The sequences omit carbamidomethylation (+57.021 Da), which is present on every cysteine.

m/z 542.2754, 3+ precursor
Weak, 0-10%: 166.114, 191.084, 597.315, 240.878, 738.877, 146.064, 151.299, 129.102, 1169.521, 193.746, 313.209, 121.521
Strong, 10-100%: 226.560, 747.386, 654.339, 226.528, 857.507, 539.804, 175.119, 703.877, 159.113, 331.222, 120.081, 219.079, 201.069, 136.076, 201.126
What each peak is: 120.081 (immonium F), 166.114 (y2(2+)), 175.119 (y1), 191.084 (a2), 201.069 (b2-H2O), 219.079 (b2), 313.209 (y2-H2O), 331.222 (y2), 539.804 (y9(2+)), 597.315 (y10(2+)), 654.339 (y11(2+)), 703.877 (y12(2+)), 738.877 (y13-NH3(2+)), 747.386 (y13(2+))
Best hit: MSVNDLTSALFDRR
Conf.: 0.99
Modified residues: none
Elemental formula: C68H113N21O23S
Calculated mass: 1623.8039 Da
Share of listed intensity explained: 48%
Backbone bonds with an ion: 7 of 13
Observed mass: 1623.804 Da

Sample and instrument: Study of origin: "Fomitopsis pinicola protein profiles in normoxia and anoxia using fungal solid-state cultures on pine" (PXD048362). Sample source (organism): Fomitopsis pinicola. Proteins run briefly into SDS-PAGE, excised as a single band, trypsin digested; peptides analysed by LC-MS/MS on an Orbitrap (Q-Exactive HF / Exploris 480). Proteolysis: trypsin. Which instrument? Orbitrap Exploris 480.